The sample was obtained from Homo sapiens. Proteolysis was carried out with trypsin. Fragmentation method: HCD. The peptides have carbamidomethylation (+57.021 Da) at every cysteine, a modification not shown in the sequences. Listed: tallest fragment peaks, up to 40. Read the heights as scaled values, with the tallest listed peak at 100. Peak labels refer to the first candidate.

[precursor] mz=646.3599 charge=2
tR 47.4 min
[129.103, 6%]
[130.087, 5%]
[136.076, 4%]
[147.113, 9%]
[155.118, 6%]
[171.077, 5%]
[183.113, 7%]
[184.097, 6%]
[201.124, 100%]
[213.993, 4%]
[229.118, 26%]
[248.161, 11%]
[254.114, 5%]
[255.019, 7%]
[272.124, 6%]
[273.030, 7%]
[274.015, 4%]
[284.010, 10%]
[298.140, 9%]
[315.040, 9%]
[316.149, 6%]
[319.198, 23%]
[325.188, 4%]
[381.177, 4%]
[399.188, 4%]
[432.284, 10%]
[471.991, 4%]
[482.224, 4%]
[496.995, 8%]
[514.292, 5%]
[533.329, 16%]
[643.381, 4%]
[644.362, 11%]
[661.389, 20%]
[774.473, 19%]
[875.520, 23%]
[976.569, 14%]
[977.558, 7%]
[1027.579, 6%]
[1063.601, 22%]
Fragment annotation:
147.113 y1 +K
248.161 y2 +T
319.198 y3 +A
432.284 y4 +I
533.329 y5 +T
661.389 y6 +Q
774.473 y7 +L
875.520 y8 +T
976.569 y9 +T
1063.601 y10 +S
229.118 b2 +N[+0.9840]L
316.149 b3 +S
129.103 y1-H2O
130.087 y1-NH3
643.381 y6-H2O
644.362 y6-NH3
298.140 b3-H2O
399.188 b4-H2O
201.124 a2
Ranked matches:
  N[+0.9840]LSTTLQTIATK (99%)
Modified residues: deamidation on N1; Elemental formula: C55H98N14O21; Theoretical neutral mass: 1290.7031 Da; Error: +1.7 ppm; Intensity explained: 73%; Backbone bonds with an ion: 10 of 11